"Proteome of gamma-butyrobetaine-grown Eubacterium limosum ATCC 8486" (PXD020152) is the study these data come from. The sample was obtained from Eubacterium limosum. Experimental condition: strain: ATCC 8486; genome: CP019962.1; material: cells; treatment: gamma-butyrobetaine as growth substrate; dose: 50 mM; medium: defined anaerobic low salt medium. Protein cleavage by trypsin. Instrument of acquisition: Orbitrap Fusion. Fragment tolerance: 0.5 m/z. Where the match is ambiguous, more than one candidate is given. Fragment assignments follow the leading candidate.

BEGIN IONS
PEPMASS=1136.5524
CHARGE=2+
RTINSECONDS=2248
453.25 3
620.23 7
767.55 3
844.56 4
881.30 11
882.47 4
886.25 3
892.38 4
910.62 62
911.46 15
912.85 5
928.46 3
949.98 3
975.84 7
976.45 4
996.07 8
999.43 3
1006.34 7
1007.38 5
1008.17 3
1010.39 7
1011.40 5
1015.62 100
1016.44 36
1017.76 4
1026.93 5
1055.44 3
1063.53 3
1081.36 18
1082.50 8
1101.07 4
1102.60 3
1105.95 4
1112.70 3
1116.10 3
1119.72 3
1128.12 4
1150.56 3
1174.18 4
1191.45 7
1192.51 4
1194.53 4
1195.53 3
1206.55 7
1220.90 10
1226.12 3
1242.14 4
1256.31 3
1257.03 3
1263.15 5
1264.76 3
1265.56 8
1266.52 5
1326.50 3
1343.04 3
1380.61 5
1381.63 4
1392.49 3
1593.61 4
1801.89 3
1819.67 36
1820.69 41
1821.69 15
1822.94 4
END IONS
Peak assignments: 620.23 (y5); 881.30 (y7 +NF); 1010.39 (y8 +E); 1081.36 (y9 +A); 1194.53 (y10 +L); 1265.56 (y11 +A); 1380.61 (y12 +D); 1593.61 (y14 +NV); 1819.67 (y16 +PE); 910.62 (y16^2); 1015.62 (y18^2 +PI); 453.25 (b4); 892.38 (b8); 1191.45 (b11 +DAL); 1063.53 (y9-H2O); 1801.89 (y16-H2O); 882.47 (y7 13C); 1011.40 (y8 13C); 1082.50 (y9 13C); 1192.51 (b11 13C); 1195.53 (y10 13C); 1266.52 (y11 13C); 1381.63 (y12 13C); 1820.69 (y16 13C)
What it could be:
* IEPIPENVDALAENFGC[+57.0215]LDR - 0.99
Mass error: +2.7 ppm
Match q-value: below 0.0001
Neutral mass: 2271.090 Da